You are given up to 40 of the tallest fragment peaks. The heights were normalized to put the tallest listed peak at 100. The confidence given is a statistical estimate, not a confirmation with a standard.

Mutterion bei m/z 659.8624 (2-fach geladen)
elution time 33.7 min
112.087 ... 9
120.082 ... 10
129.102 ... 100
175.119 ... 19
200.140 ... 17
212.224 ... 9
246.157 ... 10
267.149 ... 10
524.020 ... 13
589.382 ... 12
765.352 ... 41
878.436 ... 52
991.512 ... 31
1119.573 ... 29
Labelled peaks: 175.12 (y1 +R); 246.16 (y2 +A); 765.35 (y6); 878.44 (y7 +I); 991.51 (y8 +L); 1119.57 (y9 +Q); 200.14 (b2 +AK); 112.09 (imm R-NH3); 120.08 (imm F)
Candidates:
#1 AKQLIFNEEAR | tentative
#2 AKQLLFNEEAR | tentative
The sequence fits with Ile and with Leu.

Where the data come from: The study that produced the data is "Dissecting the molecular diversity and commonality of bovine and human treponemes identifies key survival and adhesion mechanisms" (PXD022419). Conditions of this sample: material: cell pellet. The peptides result from digestion with trypsin. The data come from Q Exactive.